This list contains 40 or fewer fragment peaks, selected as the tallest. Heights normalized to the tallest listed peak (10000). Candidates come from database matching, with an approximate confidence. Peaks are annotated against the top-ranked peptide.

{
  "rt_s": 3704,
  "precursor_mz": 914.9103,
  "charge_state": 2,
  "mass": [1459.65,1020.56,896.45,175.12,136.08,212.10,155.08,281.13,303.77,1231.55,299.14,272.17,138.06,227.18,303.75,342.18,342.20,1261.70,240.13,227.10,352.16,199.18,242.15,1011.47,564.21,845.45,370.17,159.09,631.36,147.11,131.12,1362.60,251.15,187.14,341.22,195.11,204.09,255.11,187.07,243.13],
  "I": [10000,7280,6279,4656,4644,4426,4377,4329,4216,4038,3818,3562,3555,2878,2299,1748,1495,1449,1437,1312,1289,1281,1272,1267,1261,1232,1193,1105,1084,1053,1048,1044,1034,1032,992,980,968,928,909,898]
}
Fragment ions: 136.08 is immonium Y; 155.08 is b2; 159.09 is immonium W; 175.12 is y1; 212.10 is b3; 272.17 is y2; 281.13 is b4-H2O; 299.14 is b4; 342.18 is a5; 352.16 is b5-H2O; 370.17 is b5; 564.21 is int. PMGYD; 896.45 is y6; 1011.47 is y7; 1231.55 is y9; 1362.60 is y10; 1459.65 is y11
Candidate peptides:
#1 PGGSAPMGYDFWYQPR - secure, 99%
PTMs: none
Formula: C85H113N21O23S
Monoisotopic mass: 1827.8039 Da
Precursor error: +1.2 ppm
Share of listed intensity explained: 59%
Organism: Equus caballus

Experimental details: The material is from Equus caballus. The sample: material: dental pulp of cheek tooth; extract: guanidine hydrochloride extract. Digestion of the proteins employed trypsin. Source instrument: Q Exactive HF.